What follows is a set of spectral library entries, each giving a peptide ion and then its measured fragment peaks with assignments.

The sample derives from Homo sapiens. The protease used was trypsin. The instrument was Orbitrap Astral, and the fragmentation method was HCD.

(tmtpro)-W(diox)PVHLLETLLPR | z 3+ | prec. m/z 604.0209
mass=1287.793, height=4
mass=1212.552, height=6
mass=1091.656, height=15 <y9>
mass=1025.602, height=5
mass=954.593, height=34 <y8>
mass=902.443, height=6
mass=897.213, height=7
mass=851.770, height=6
mass=841.511, height=71 <y7>
mass=794.861, height=6
mass=728.428, height=23 <y6>
mass=719.402, height=57 <b3>
mass=691.407, height=29 <a3>
mass=672.782, height=8
mass=644.379, height=6
mass=620.336, height=8 <b2>
mass=615.811, height=5
mass=608.358, height=5
mass=606.338, height=8 <b7^2>
mass=599.386, height=8 <y5>
mass=590.376, height=5
mass=576.313, height=5
mass=523.281, height=54 <b1>
mass=522.277, height=6
mass=495.288, height=7 <a1>
mass=485.278, height=12 <b5^2>
mass=428.733, height=44 <b4^2>
mass=414.735, height=38
mass=346.206, height=5
mass=322.239, height=14
mass=305.213, height=6 <tag ion>
mass=284.124, height=5
mass=272.170, height=20 <y2>
mass=255.145, height=15 <y2-17>
mass=251.149, height=12 <int. HL>
mass=248.147, height=5
mass=223.154, height=8 <int. HL-28>
mass=175.119, height=10 <y1>
mass=169.133, height=9
mass=110.071, height=100 <H immonium>
Probability: 90%